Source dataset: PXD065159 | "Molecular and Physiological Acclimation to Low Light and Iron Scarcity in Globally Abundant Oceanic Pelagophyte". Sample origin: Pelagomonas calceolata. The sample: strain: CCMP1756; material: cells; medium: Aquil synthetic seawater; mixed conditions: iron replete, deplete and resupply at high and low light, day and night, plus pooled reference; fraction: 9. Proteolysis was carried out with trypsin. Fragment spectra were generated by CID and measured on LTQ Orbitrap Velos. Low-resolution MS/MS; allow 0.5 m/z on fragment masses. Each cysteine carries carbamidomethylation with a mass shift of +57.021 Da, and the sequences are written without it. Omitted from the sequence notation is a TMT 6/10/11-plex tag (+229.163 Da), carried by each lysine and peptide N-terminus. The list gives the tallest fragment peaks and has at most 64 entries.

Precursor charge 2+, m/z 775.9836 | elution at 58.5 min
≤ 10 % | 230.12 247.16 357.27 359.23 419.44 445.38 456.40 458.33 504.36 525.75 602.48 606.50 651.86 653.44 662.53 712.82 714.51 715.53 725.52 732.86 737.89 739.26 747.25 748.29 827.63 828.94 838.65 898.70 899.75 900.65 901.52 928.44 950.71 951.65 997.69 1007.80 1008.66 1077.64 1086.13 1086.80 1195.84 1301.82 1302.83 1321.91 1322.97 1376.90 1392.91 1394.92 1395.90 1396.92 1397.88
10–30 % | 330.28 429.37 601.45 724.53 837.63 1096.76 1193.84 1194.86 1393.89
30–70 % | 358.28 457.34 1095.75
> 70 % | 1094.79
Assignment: QVPVALLGVGGVGR
Match confidence: 99%
Modifications: only the fixed ones; Elemental formula: C67[13C]4H124N19[15N]O18; Calculated monoisotopic mass: 1549.9507 Da
Peak annotations: 330.28 = a1 | 358.28 = b1 | 359.23 = b1 iso1 | 429.37 = a2 | 445.38 = y5 | 457.34 = b2 | 458.33 = b2 iso1 | 601.45 = y7 | 602.48 = y7 iso1 | 653.44 = b4 | 714.51 = y8 | 715.53 = y8 iso1 | 724.53 = b5 | 725.52 = b5 iso1 | 827.63 = y9 | 837.63 = b6 | 838.65 = b6 iso1 | 898.70 = y10 | 899.75 = y10 iso1 | 950.71 = b7 | 951.65 = b7 iso1 | 997.69 = y11 | 1007.80 = b8 | 1077.64 = y12-NH3 | 1094.79 = y12 | 1095.75 = y12 iso1 | 1193.84 = y13 | 1194.86 = y13 iso1 | 1301.82 = b12-H2O | 1376.90 = b13